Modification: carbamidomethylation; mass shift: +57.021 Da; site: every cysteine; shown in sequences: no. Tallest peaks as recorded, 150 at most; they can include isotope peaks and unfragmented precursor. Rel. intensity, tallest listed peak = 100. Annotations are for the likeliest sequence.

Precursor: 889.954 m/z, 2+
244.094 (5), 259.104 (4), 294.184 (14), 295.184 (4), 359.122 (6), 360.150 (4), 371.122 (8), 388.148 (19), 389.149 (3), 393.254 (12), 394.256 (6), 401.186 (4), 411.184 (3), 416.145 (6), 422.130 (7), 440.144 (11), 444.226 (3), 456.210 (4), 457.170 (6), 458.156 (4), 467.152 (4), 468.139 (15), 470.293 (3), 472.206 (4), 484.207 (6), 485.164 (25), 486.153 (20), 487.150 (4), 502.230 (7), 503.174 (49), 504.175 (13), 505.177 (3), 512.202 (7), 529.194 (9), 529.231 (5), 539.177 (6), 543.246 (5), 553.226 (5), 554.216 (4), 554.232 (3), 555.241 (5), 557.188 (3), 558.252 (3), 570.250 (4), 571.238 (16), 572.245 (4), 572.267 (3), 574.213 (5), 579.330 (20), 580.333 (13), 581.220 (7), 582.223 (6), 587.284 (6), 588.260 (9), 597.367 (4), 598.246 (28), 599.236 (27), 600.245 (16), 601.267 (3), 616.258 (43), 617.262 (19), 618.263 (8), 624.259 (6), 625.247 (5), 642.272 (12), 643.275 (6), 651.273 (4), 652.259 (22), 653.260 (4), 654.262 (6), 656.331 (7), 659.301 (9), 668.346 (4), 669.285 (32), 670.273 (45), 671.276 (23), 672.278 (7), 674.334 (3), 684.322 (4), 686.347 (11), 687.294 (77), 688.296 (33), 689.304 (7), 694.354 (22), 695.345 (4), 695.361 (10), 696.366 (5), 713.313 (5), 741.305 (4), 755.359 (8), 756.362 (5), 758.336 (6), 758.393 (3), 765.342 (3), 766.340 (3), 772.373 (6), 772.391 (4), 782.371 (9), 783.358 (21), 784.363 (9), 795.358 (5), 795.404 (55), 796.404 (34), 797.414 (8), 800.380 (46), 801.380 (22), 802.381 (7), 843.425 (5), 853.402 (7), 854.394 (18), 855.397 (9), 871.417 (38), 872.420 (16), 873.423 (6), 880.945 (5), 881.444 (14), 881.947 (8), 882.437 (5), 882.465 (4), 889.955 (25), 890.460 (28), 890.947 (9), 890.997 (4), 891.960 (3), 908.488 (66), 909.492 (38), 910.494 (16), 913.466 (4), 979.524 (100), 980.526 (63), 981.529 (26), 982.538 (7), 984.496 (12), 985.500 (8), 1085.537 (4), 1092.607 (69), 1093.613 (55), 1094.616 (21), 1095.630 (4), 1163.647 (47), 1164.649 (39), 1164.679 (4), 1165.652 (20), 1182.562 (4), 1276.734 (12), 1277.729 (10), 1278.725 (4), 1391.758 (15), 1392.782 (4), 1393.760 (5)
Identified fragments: 294.184 y2 +FK, 393.254 y3 +V, 579.330 y4 +W, 694.354 y5 +D, 795.404 y6 +T, 908.488 y7 +L, 979.524 y8 +A, 1092.607 y9 +L, 1163.647 y10 +A, 1276.734 y11 +L, 1391.758 y12 +D, 259.104 b3 +SGN, 388.148 b4 +E, 503.174 b5 +D, 616.258 b6 +L, 687.294 b7 +A, 800.380 b8 +L, 871.417 b9 +A, 984.496 b10 +L, 371.122 b4-17, 485.164 b5-18, 598.246 b6-18, 599.236 b6-17, 669.285 b7-18, 670.273 b7-17, 782.371 b8-18, 783.358 b8-17, 853.402 b9-18, 854.394 b9-17, 1182.562 b12-18, 360.150 a4, 588.260 a6, 659.301 a7, 843.425 a9, 880.945 p-18^2+, 881.444 p-17^2+, 889.955 p^2+, 244.094 internal NE, 359.122 internal NED, 416.145 internal GNED, 472.206 internal NEDL, 502.230 internal TDWV, 295.184 y2 13C, 389.149 b4 13C, 394.256 y3 13C, 504.175 b5 13C, 505.177 b5 13C2, 580.333 y4 13C, 600.245 b6-17 13C, 617.262 b6 13C, 618.263 b6 13C2, 671.276 b7-17 13C, 672.278 b7-17 13C2, 688.296 b7 13C, 689.304 b7 13C2, 695.361 y5 13C, 696.366 y5 13C2, 784.363 b8-17 13C, 796.404 y6 13C, 797.414 y6 13C2, 801.380 b8 13C, 802.381 b8 13C2, 855.397 b9-17 13C, 872.420 b9 13C, 873.423 b9 13C2, 881.947 p-17^2+ 13C, 890.460 p^2+ 13C, 909.492 y7 13C, 910.494 y7 13C2, 980.526 y8 13C, 981.529 y8 13C2, 982.538 y8 13C3, 985.500 b10 13C, 1093.613 y9 13C, 1094.616 y9 13C2, 1164.649 y10 13C, 1165.652 y10 13C2, 1277.729 y11 13C, 1278.725 y11 13C2
Call: SGNEDLALALTDWVFK 99%
Bonds covered: 12 of 15
Residues the ladder does not order: S1-N3, F15-K16

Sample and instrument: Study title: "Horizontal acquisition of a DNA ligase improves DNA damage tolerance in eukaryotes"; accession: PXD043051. Species of origin: Adineta vaga. Conditions of this sample: material: whole animal soluble protein extract. Digestion was done with trypsin. The data come from timsTOF Pro.